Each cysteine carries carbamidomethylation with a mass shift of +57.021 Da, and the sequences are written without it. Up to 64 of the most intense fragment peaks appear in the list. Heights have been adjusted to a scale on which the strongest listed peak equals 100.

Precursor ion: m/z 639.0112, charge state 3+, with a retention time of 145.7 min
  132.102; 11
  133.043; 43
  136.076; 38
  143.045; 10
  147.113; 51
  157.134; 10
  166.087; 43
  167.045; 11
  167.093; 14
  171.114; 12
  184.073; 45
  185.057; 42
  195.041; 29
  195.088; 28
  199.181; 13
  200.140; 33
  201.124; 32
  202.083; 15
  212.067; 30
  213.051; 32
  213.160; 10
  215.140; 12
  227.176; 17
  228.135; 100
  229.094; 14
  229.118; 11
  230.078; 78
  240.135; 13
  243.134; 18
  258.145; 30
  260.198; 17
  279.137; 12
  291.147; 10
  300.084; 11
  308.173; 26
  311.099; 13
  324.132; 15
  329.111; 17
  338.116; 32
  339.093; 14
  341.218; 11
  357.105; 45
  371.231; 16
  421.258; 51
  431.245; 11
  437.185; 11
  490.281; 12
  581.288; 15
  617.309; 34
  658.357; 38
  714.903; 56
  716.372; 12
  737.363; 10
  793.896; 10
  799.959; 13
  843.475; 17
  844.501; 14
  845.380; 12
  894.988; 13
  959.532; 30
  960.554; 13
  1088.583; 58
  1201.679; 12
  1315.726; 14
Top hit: DNSGLLNIEDDLDKLLK
Confidence: very high
PTMs: none | Molecular formula: C82H139N21O31 | Precursor mass error: +9.0 ppm | Backbone bonds with an ion: 10 of 16 | Organism: Nematostella vectensis | Measured neutral mass: 1914.012 Da | Peptide ends: one end was not made by the enzyme
Labelled peaks:
  132.102; 11 "?"
  133.043; 43 "?"
  136.076; 38 "?"
  143.045; 10 "?"
  147.113; 51 "y1"
  157.134; 10 "?"
  166.087; 43 "?"
  167.045; 11 "?"
  167.093; 14 "?"
  171.114; 12 "?"
  184.073; 45 "?"
  185.057; 42 "?"
  195.041; 29 "?"
  195.088; 28 "?"
  199.181; 13 "?"
  200.140; 33 "?"
  201.124; 32 "?"
  202.083; 15 "a2"
  212.067; 30 "b2-18"
  213.051; 32 "b2-17"
  213.160; 10 "?"
  215.140; 12 "?"
  227.176; 17 "?"
  228.135; 100 "?"
  229.094; 14 "?"
  229.118; 11 "?"
  230.078; 78 "b2"
  240.135; 13 "SGL-18 internal"
  243.134; 18 "?"
  258.145; 30 "SGL internal"
  260.198; 17 "y2"
  279.137; 12 "?"
  291.147; 10 "?"
  300.084; 11 "b3-17"
  308.173; 26 "?"
  311.099; 13 "?"
  324.132; 15 "?"
  329.111; 17 "?"
  338.116; 32 "?"
  339.093; 14 "?"
  341.218; 11 "LLN internal"
  357.105; 45 "b4-17"
  371.231; 16 "SGLL internal"
  421.258; 51 "?"
  431.245; 11 "?"
  437.185; 11 "?"
  490.281; 12 "?"
  581.288; 15 "?"
  617.309; 34 "?"
  658.357; 38 "y11(2+)"
  714.903; 56 "y12(2+)"
  716.372; 12 "?"
  737.363; 10 "?"
  793.896; 10 "?"
  799.959; 13 "y14(2+)"
  843.475; 17 "y15(2+)"
  844.501; 14 "y7"
  845.380; 12 "?"
  894.988; 13 "?"
  959.532; 30 "y8"
  960.554; 13 "?"
  1088.583; 58 "y9"
  1201.679; 12 "y10"
  1315.726; 14 "y11"

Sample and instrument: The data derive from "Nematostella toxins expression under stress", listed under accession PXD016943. Sample origin: Nematostella vectensis. Sample conditions: material: whole polyps (3 females pooled); strain: North Carolina population; treatment: control (20 °C, normal conditions). The peptides result from digestion with trypsin. Data were collected with HCD fragmentation on Q Exactive.